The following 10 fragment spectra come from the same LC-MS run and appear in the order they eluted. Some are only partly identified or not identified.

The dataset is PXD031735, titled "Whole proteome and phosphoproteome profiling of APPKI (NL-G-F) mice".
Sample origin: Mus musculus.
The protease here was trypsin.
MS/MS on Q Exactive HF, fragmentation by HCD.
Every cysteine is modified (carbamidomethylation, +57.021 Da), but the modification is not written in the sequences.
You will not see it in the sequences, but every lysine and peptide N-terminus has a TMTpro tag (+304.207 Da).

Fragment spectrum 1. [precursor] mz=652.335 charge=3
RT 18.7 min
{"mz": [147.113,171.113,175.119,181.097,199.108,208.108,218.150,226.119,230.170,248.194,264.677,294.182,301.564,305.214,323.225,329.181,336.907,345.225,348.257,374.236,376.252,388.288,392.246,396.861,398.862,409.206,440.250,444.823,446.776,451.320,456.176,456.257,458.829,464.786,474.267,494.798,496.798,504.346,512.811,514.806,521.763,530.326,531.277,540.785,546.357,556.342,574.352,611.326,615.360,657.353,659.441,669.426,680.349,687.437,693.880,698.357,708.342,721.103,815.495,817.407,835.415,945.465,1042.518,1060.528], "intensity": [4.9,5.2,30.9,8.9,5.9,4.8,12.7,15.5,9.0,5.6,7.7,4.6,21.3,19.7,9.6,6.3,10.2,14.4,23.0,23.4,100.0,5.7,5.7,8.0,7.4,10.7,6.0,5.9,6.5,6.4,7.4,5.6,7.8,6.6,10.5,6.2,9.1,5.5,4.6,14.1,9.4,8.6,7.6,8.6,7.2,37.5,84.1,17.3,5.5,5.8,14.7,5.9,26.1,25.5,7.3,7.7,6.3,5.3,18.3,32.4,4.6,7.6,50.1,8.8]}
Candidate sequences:
- APTIQPQHS[Phospho]HEAVR (99%)
Protein's organism: Mus musculus
Stretches of unproven order: P2-T3, P6-S9, A12-V13
Peak assignments: 171.113 = internal AV; 175.119 = y1; 181.097 = internal PT-18; 199.108 = internal PT; 226.119 = internal QP; 305.214 = intact tag; 345.225 = y3; 348.257 = a1; 376.252 = b1; 409.206 = y7-98^2; 440.250 = internal PTIQ; 456.257 = y4-18; 474.267 = y4; 521.763 = y9-98^2; 546.357 = a3; 556.342 = b3-18; 574.352 = b3; 611.326 = y5; 659.441 = a4; 669.426 = b4-18; 680.349 = y6-98; 687.437 = b4; 815.495 = b5; 817.407 = y7-98; 945.465 = y8-98; 1042.518 = y9-98

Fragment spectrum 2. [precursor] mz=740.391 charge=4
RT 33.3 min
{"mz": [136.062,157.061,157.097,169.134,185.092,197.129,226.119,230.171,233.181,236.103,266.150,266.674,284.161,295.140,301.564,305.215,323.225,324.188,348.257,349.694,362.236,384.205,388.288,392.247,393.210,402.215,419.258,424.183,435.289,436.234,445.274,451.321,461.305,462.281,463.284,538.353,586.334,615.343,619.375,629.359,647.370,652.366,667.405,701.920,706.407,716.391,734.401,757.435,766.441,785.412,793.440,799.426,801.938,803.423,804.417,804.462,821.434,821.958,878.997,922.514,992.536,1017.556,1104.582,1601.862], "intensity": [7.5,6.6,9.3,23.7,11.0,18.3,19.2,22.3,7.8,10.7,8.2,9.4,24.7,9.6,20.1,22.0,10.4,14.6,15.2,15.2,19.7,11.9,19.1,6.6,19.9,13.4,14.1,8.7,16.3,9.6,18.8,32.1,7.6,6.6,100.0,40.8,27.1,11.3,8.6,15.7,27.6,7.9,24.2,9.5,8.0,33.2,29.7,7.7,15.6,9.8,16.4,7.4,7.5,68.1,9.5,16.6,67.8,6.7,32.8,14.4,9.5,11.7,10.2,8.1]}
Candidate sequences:
- GTPSSSPVSPQES[Phospho]PKHESK (99%)
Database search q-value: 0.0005
Protein's organism: Mus musculus
Stretches of unproven order: P3-S4, P7-V8, P10-S13, P14-K15, H16-E17
Peak assignments: 157.097 = internal PS-28; 169.134 = internal PV-28; 185.092 = internal PS; 197.129 = internal PV; 226.119 = internal PQ; 266.150 = internal SPV-18; 284.161 = internal SPV; 305.215 = intact tag; 362.236 = b1; 435.289 = a2; 445.274 = y6^3; 451.321 = y1; 463.284 = b2; 538.353 = y2; 619.375 = a4; 629.359 = b4-18; 647.370 = b4; 701.920 = y7-98^2; 706.407 = a5; 716.391 = b5-18; 734.401 = b5; 766.441 = y8-98^2; 793.440 = a6; 803.423 = b6-18; 804.462 = y4; 821.434 = b6; 878.997 = y10-98^2; 922.514 = y11-98^2; 1017.556 = b8; 1104.582 = b9

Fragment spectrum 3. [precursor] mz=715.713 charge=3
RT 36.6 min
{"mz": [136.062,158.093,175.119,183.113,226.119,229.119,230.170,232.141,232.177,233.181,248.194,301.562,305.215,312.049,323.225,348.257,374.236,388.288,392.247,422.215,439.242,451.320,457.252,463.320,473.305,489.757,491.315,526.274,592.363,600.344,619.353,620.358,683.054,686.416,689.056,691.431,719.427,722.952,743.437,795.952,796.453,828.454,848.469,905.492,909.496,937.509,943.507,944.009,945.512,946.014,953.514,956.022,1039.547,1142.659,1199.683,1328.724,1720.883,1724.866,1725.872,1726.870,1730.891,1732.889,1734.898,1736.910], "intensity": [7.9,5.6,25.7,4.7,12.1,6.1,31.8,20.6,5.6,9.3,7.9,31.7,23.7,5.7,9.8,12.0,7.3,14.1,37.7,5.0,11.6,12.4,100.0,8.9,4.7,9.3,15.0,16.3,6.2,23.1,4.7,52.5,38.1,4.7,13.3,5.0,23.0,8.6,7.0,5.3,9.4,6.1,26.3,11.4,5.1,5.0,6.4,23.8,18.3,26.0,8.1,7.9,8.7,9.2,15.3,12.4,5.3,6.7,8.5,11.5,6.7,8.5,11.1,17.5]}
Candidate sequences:
- SVEVEGPSKS[Phospho]PQGR (99%)
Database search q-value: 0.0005
Protein's organism: Mus musculus
Stretches of unproven order: P7-S10, P11-Q12
Peak assignments: 158.093 = y1-17; 175.119 = y1; 226.119 = internal PQ; 229.119 = internal VE; 232.141 = y2; 305.215 = intact tag; 392.247 = b1; 439.242 = y4-18; 457.252 = y4; 463.320 = a2; 473.305 = b2-18; 491.315 = b2; 526.274 = y5-98; 592.363 = a3; 600.344 = y9-98^2; 620.358 = b3; 683.054 = p-98^3; 691.431 = a4; 719.427 = b4; 795.952 = b10-98^2; 796.453 = b10-98^2+i; 828.454 = y13-98^2; 848.469 = b5; 905.492 = b6; 1142.659 = y8-98; 1199.683 = y9-98; 1328.724 = y10-98

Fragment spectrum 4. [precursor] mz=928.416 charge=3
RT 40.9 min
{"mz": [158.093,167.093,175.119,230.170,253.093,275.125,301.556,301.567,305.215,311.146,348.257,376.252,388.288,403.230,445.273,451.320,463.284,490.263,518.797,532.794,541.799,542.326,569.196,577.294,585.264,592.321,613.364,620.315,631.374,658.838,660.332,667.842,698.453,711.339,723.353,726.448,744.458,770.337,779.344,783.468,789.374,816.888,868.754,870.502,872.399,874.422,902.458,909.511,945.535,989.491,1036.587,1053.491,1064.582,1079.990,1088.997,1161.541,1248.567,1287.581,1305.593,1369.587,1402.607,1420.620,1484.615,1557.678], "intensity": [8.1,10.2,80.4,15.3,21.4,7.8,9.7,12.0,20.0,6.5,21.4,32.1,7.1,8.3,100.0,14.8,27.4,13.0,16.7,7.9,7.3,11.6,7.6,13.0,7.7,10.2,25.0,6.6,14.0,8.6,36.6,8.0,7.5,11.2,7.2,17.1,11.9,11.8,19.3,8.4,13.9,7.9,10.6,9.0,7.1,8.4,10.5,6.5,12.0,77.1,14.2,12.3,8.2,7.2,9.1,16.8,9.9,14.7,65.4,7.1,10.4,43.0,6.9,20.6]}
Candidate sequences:
- AS[Phospho]PALGSGHHDGSGDSLEM[Oxidation]SSLDR (95%)
Stretches of unproven order: S2-A4, L5-H10, G12-D15, S16-M19, L22-D23
Peak assignments: 158.093 = y1-17; 175.119 = y1; 305.215 = intact tag; 348.257 = a1; 376.252 = b1; 403.230 = y3; 445.273 = b2-98; 490.263 = y4; 532.794 = b9-98^2; 542.326 = b3-98; 577.294 = y5; 613.364 = b4-98; 658.838 = b11-98^2; 660.332 = y6-64; 711.339 = b4; 726.448 = b5-98; 783.468 = b6-98; 789.374 = y7-64; 816.888 = b15-98^2; 870.502 = b7-98; 902.458 = y8-64; 989.491 = y9-64; 1053.491 = y9; 1064.582 = b9-98; 1161.541 = y11-64; 1248.567 = y12-64; 1305.593 = y13-64; 1369.587 = y13; 1420.620 = y14-64; 1484.615 = y14; 1557.678 = y15-64

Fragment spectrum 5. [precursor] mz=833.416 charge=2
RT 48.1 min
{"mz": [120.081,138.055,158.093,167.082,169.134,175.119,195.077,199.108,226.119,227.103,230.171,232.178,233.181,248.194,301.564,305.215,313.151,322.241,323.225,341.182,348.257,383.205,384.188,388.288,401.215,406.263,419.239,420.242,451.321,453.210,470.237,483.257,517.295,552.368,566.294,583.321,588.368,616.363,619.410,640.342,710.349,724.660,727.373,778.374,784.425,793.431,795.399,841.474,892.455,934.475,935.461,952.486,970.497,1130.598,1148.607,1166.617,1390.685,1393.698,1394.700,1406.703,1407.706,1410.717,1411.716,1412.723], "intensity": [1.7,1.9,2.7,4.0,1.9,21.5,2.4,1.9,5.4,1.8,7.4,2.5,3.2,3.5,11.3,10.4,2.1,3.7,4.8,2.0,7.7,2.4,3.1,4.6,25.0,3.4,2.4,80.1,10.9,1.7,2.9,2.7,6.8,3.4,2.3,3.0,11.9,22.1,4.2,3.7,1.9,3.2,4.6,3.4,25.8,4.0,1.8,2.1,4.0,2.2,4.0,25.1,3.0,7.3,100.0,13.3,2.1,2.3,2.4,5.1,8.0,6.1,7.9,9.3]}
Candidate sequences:
- DPVPQSGLS[Phospho]PER (99%)
Protein's organism: Mus musculus
Stretches of unproven order: P4-Q5, S6-S9, P10-E11
Peak assignments: 158.093 = y1-17; 175.119 = y1; 199.108 = internal PE-28; 226.119 = internal PQ; 227.103 = internal PE; 305.215 = intact tag; 313.151 = internal PQS; 383.205 = y3-18; 384.188 = y3-17; 401.215 = y3; 420.242 = b1; 470.237 = y4-98; 483.257 = internal PQSGL; 517.295 = b2; 566.294 = internal PVPQSG; 583.321 = y5-98; 588.368 = a3; 616.363 = b3; 640.342 = y6-98; 727.373 = y7-98; 784.425 = p-98^2; 841.474 = b5; 952.486 = y9-98; 1148.607 = y11-98

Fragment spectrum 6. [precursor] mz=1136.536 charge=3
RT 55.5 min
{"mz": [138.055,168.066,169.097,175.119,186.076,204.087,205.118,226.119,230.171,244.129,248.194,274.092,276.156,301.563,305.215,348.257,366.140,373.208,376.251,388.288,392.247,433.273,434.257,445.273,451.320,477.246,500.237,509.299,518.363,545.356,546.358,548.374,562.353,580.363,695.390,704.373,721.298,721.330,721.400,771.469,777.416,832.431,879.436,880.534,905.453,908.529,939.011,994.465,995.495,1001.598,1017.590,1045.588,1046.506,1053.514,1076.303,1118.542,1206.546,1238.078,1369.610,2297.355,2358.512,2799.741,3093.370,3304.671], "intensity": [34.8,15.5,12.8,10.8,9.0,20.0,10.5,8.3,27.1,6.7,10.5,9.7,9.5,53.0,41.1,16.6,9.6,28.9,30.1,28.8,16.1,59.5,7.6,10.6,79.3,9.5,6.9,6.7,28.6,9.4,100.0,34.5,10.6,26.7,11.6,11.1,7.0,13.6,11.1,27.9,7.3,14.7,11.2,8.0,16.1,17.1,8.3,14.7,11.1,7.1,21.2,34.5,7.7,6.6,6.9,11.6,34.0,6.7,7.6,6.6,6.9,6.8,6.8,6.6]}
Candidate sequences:
- AGIPQHHPPM[Oxidation]AQNLQYPDDS[Phospho]DDEK (99%)
Protein's organism: Mus musculus
Stretches of unproven order: P4-Q5, P8-D21
Peak assignments: 226.119 = internal PQ; 305.215 = intact tag; 348.257 = a1; 376.251 = b1; 433.273 = b2; 451.320 = y1; 500.237 = internal PQHH; 518.363 = a3; 546.358 = b3; 562.353 = y2-18; 580.363 = y2; 695.390 = y3; 771.469 = b5; 879.436 = y5-98; 880.534 = a6; 908.529 = b6; 994.465 = y6-98; 1017.590 = a7; 1045.588 = b7; 1206.546 = y8-98; 1369.610 = y9-98

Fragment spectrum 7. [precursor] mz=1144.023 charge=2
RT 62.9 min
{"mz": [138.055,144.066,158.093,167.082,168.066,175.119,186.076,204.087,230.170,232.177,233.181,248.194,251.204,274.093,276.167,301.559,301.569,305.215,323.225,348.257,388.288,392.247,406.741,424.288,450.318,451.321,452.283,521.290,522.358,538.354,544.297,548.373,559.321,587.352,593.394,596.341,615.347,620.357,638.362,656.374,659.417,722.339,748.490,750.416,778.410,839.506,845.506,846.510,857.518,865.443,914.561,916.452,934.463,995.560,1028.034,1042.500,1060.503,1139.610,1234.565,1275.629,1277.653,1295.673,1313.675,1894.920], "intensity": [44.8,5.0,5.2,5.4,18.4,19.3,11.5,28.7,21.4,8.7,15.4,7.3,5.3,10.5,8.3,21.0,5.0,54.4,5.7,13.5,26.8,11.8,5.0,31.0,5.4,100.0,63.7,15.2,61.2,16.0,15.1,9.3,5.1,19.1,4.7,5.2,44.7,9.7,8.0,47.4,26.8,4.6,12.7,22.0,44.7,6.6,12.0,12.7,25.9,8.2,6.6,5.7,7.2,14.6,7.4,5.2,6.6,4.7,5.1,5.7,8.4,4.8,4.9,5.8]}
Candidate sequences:
- FYYSS[Phospho]GSSS[Phospho]PTHAK (35%)
- FYYSSGSS[Phospho]S[Phospho]PTHAK (15%)
- FYYSSGS[Phospho]SS[Phospho]PTHAK (15%)
- FYYSS[Phospho]GS[Phospho]SSPTHAK (15%)
Too few site-determining ions to place the modification firmly.
Peak assignments for the first candidate: 305.215 = intact tag; 424.288 = a1; 451.321 = y1; 452.283 = b1; 522.358 = y2; 587.352 = a2; 615.347 = b2; 659.417 = y3; 750.416 = a3; 778.410 = b3; 839.506 = y5-18; 857.518 = y5; 865.443 = b4; 934.463 = b5-98

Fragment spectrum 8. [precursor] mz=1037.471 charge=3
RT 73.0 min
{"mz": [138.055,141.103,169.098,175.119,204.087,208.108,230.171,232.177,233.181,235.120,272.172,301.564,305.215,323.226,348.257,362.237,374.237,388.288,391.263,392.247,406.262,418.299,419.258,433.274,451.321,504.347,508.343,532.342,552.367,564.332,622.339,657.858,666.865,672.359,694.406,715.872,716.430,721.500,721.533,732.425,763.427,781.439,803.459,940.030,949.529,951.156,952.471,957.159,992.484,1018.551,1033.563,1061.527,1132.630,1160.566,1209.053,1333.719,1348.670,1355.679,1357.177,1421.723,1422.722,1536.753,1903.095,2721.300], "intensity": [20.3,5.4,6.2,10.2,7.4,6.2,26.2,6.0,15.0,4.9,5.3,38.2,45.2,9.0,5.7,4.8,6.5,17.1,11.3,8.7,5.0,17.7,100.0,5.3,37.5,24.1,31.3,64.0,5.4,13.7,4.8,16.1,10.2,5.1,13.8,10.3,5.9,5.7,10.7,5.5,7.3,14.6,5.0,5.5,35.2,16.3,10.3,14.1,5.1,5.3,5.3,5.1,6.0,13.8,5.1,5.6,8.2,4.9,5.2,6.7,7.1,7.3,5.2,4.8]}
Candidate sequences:
- NLPSSM[Oxidation]FVS[Phospho]SDDASRS[Phospho]PASGEGK (45%)
- NLPSSM[Oxidation]FVSS[Phospho]DDASRS[Phospho]PASGEGK (35%)
- NLPSS[Phospho]M[Oxidation]FVSSDDASRS[Phospho]PASGEGK (10%)
Too few site-determining ions to place the modification firmly.
Protein's organism: Mus musculus
Peak assignments for the first candidate: 141.103 = internal PA-28; 169.098 = internal PA; 305.215 = intact tag; 391.263 = a1; 419.258 = b1; 451.321 = y1; 504.347 = a2; 508.343 = y2; 532.342 = b2; 666.865 = y11-98^2; 694.406 = y4; 716.430 = b4; 763.427 = y5-18; 781.439 = y5; 803.459 = b5; 949.529 = y7; 1018.551 = y8-98; 1033.563 = b7-64; 1132.630 = b8-64

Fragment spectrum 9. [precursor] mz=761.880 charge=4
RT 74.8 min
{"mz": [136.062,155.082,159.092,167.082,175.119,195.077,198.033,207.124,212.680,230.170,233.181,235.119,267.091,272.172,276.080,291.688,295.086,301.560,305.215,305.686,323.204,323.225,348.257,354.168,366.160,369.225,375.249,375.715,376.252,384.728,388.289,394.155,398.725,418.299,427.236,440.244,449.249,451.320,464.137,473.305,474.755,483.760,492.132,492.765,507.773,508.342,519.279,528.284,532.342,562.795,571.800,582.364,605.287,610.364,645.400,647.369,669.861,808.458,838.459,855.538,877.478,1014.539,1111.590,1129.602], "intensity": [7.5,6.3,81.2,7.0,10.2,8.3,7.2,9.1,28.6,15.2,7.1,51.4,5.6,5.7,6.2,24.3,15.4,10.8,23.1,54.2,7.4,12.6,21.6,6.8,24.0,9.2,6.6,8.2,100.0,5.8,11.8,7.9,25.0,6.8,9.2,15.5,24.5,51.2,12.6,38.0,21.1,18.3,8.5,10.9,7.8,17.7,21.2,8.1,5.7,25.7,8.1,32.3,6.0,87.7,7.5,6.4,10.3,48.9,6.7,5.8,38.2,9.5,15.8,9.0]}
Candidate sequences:
- APHWTSASLTEAAAHPHS[Phospho]PEMK (98%)
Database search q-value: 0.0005
Protein's organism: Mus musculus
Stretches of unproven order: L9-H15, P16-S18, P19-E20
Peak assignments: 159.092 = immonium W; 207.124 = internal PH-28; 235.119 = internal PH; 305.215 = intact tag; 305.686 = b3^2; 348.257 = a1; 376.252 = b1; 398.725 = b4^2; 440.244 = b5-18^2; 449.249 = b5^2; 451.320 = y1; 473.305 = b2; 483.760 = b6-18^2; 492.765 = b6^2; 507.773 = y6-98^2; 519.279 = b7-18^2; 528.284 = b7^2; 562.795 = b8-18^2; 571.800 = b8^2; 582.364 = y2; 605.287 = y7^2; 610.364 = b3; 669.861 = b10-18^2; 808.458 = y4; 877.478 = y5-98; 1014.539 = y6-98; 1111.590 = y7-98

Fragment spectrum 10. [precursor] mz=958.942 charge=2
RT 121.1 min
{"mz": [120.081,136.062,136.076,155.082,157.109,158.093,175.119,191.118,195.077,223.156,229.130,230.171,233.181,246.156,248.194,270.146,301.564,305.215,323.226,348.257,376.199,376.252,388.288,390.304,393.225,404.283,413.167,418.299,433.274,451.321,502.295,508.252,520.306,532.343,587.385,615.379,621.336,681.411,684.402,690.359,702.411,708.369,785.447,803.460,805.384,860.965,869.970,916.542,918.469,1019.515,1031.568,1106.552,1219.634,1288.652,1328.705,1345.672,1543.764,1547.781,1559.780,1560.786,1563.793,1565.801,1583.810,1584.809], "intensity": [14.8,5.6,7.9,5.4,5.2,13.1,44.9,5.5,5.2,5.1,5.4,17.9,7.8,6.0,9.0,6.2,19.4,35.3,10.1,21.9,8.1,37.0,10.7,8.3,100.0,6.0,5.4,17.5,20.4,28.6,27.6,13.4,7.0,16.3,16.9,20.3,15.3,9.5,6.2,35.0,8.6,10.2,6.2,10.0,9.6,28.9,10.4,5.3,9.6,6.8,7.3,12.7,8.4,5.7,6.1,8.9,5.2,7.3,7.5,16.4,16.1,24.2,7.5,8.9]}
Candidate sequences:
- AGS[Phospho]ISTLDS[Phospho]LDFAR (98%)
Protein's organism: Mus musculus
Stretches of unproven order: S3-S9
Peak assignments: 120.081 = immonium F; 157.109 = y1-18; 158.093 = y1-17; 175.119 = y1; 229.130 = y2-17; 246.156 = y2; 305.215 = intact tag; 348.257 = a1; 376.199 = y3-17; 376.252 = b1; 393.225 = y3; 433.274 = b2; 502.295 = b3-98; 508.252 = y4; 615.379 = b4-98; 621.336 = y5; 690.359 = y6-98; 702.411 = b5-98; 803.460 = b6-98; 805.384 = y7-98; 916.542 = b7-98; 918.469 = y8-98; 1019.515 = y9-98; 1031.568 = b8-98; 1106.552 = y10-98; 1219.634 = y11-98